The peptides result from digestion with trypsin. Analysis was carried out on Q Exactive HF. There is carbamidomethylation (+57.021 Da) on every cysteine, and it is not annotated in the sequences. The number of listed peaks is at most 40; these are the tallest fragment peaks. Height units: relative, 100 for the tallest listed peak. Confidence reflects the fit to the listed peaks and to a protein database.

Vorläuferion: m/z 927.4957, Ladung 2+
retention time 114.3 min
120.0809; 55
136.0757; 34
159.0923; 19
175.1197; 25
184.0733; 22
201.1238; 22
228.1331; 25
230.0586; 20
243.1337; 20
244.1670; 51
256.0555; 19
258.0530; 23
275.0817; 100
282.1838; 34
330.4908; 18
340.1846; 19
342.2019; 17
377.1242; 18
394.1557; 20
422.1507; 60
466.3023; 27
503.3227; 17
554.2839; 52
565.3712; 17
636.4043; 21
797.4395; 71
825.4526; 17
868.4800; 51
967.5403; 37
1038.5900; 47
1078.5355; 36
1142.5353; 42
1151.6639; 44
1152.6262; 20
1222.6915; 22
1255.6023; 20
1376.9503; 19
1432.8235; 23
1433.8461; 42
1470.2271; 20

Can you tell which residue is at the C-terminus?
Residue: lysine (K).

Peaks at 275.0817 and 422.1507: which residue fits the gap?
The difference is 147.0690, which corresponds to phenylalanine (F), residue mass 147.0684.

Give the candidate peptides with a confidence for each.
CNFPIALAVAPELVDPK (confidence 0.99)

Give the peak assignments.
275.0817 is b2 | 797.4395 is y7 | 422.1507 is b3 | 120.0809 is imm. F | 554.2839 is internal PELVD | 244.1670 is y2 | 868.4800 is y8 | 1038.5900 is y10 | 1151.6639 is y11 | 967.5403 is y9 | 282.1838 is internal PIA | 466.3023 is internal PIALA | 258.0530 is b2-NH3 | 1432.8235 is y14 | 1222.6915 is y12 | 243.1337 is internal EL | 394.1557 is a3 | 340.1846 is internal PEL | 342.2019 is internal ELV | 565.3712 is internal PIALAV

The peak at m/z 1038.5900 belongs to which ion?
m/z 1038.5900 is y10: the last 10 residues (AVAPELVDPK), charge 1+.

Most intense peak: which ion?
The peak at m/z 275.0817 is the ion b2, which here means the first 2 residues (CN), charge 1+.